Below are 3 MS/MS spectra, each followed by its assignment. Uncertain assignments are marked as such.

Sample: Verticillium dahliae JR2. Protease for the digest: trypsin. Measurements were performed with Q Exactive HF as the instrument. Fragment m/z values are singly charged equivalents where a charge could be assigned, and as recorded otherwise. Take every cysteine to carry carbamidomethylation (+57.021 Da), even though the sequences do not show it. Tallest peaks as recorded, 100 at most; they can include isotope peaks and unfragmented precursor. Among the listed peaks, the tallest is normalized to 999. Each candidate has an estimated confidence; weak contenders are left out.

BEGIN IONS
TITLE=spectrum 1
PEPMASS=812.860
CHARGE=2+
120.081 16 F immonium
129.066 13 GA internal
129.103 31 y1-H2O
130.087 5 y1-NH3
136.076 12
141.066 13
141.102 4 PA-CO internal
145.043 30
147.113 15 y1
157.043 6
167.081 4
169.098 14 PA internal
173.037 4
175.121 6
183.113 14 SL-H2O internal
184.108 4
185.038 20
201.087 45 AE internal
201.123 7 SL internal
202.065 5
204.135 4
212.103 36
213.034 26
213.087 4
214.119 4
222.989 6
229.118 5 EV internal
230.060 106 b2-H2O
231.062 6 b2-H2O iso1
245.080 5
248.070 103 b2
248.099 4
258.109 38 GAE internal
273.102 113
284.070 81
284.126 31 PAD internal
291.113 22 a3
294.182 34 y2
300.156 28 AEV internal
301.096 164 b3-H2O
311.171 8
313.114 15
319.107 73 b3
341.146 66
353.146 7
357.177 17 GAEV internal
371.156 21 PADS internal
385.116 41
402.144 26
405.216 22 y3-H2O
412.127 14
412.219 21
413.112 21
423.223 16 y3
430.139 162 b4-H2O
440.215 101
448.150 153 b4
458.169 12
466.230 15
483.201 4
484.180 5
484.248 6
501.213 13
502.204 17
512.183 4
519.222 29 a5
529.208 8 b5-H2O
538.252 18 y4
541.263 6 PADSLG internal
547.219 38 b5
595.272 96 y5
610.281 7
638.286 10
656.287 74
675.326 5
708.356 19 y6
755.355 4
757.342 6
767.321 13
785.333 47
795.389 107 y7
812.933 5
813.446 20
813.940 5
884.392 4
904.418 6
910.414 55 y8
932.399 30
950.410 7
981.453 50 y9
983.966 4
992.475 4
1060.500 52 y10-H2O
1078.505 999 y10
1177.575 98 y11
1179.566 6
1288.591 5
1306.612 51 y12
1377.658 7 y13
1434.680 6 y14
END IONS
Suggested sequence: [+43.0058]-M[+15.9949]GAEVPADSLGDEFK (0.80)
Observed mass: 1623.705 Da

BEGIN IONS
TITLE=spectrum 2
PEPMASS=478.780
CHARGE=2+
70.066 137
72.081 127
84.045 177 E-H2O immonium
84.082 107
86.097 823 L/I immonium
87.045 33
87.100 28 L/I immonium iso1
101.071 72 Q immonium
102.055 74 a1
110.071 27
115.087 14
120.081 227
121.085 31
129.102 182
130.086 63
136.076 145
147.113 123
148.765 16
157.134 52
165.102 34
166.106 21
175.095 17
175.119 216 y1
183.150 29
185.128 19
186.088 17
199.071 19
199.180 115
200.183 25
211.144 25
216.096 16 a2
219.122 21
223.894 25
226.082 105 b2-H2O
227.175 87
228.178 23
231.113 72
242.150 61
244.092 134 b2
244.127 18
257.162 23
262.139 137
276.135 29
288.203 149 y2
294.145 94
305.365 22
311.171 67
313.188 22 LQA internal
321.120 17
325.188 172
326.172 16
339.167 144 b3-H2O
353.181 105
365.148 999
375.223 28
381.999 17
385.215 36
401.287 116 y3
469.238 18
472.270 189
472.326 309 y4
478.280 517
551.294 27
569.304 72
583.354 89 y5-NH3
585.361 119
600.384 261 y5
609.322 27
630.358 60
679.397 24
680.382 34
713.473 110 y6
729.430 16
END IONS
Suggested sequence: ENLQAILR (0.99)
Share of listed intensity explained: 37%
Bonds covered: 6 of 7
From protein: MoaB/Mog domain-containing protein (BJF96_g2469, A0A2J8F088)
Observed mass: 955.545 Da
Order not fixed by the main ion series: E1-N2

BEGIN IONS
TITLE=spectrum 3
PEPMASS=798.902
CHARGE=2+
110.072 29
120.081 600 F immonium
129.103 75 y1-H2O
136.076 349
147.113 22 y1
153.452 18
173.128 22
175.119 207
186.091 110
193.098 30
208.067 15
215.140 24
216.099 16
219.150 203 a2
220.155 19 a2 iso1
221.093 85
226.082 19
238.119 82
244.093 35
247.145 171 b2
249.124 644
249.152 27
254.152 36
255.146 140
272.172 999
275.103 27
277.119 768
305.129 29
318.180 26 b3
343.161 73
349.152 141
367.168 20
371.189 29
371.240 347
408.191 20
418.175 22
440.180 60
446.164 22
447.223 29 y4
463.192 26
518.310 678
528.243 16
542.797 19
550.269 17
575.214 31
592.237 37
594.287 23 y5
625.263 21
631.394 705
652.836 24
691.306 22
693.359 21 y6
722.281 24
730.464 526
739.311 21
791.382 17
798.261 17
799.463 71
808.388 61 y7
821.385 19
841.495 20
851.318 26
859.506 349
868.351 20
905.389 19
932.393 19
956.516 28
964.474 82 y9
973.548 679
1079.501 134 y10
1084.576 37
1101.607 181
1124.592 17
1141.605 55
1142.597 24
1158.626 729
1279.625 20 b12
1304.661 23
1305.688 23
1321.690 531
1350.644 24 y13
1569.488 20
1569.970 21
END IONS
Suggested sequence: FVATVDGVDVFEGNK (0.90)
Share of listed intensity explained: 14%
Bonds covered: 10 of 14
Observed mass: 1595.789 Da
Order not fixed by the main ion series: F1-V2, T4-V5, G7-V8, G13-N14